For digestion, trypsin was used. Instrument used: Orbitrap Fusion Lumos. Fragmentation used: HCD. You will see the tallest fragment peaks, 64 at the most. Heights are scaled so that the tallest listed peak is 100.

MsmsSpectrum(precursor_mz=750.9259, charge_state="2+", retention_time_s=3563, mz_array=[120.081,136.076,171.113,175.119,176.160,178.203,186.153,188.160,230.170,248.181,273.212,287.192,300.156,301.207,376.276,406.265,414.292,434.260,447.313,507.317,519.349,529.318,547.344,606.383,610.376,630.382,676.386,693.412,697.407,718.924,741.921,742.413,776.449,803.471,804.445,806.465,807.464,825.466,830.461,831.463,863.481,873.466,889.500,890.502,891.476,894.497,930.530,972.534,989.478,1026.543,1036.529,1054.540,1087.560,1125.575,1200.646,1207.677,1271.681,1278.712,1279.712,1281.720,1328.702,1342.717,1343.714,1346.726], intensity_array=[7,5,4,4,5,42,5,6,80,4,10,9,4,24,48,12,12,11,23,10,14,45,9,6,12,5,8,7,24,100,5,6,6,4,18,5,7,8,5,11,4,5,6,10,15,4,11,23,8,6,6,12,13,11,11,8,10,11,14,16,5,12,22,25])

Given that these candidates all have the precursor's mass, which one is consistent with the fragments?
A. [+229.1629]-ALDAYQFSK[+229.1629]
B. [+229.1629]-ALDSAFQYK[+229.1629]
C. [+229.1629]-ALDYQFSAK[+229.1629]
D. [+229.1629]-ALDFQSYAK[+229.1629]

D, i.e. [+229.1629]-ALDFQSYAK[+229.1629]. The b and y ion matches total 10 for A, 8 for B, 10 for C and 16 for D.

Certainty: very strong, 99%
Interpreted peaks:
- 230.17: tag ion
- 376.28: y1
- 529.32: b3
- 697.41: y4
- 301.21: b1
- 972.53: y6
- 447.31: y2
- 804.45: b5
- 891.48: b6
- 1087.56: y7
- 414.29: b2
- 610.38: y3
- 1054.54: b7
- 1200.65: y8
- 1125.58: b8
- 273.21: a1
- 825.47: y5
- 676.39: b4
- 120.08: immonium F
- 1026.54: a7
- 742.41: prec-NH3 2+
- 776.45: a5
- 1036.53: b7-H2O
- 136.08: immonium Y
- 873.47: b6-H2O
- 741.92: prec-H2O 2+
- 863.48: a6